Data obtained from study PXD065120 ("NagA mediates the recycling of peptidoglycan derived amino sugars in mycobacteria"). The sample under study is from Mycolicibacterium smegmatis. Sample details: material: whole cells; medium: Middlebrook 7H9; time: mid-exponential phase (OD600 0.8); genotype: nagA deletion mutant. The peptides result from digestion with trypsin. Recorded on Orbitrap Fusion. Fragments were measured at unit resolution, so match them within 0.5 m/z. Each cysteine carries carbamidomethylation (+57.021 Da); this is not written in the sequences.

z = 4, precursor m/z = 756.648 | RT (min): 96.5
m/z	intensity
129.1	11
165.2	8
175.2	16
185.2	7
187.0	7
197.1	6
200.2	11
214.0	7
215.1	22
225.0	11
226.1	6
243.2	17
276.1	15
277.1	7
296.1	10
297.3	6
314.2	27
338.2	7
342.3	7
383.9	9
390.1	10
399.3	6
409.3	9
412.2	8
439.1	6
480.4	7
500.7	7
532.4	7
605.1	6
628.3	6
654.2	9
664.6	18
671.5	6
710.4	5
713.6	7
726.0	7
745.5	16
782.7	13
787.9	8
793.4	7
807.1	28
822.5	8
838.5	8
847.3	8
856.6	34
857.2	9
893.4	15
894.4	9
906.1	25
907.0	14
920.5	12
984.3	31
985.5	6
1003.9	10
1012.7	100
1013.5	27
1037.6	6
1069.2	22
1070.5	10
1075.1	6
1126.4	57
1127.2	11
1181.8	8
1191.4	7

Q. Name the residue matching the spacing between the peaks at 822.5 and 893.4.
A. Spacing 70.9 -> alanine (A), residue mass 71.0.

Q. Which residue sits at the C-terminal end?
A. Arginine, i.e. R.

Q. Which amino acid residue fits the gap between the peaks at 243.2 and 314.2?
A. The gap amounts to 71.0; the matching residue is alanine (A) at residue mass 71.0.

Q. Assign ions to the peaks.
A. 175.2 (y1 +R); 654.2 (y6); 822.5 (y8 +PA); 893.4 (y9 +A); 664.6 (y12^2+ +RYD); 807.1 (y15^2+ +AVD); 856.6 (y16^2+ +V); 906.1 (y17^2+ +V); 984.3 (y19^2+ +GV); 1012.7 (y20^2+ +G); 1069.2 (y21^2+ +L); 1126.4 (y22^2+ +N); 243.2 (b2 +EL); 314.2 (b3 +A); 225.0 (b2-18); 296.1 (b3-18); 409.3 (b4-18); 480.4 (b5-18); 782.7 (b16-18^2+); 215.1 (a2); 399.3 (a4); 894.4 (y9 isotope)

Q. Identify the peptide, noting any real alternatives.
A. ELALAFQNLGGVVVAVDRYDAPAHGVADR
Posterior probability: 0.99

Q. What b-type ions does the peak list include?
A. b2 and b3.

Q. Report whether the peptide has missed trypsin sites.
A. Yes, 1: after R18.

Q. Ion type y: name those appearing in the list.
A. y1, y6, y8, y9, y12, y15, y16, y17, y19, y20, y21 and y22.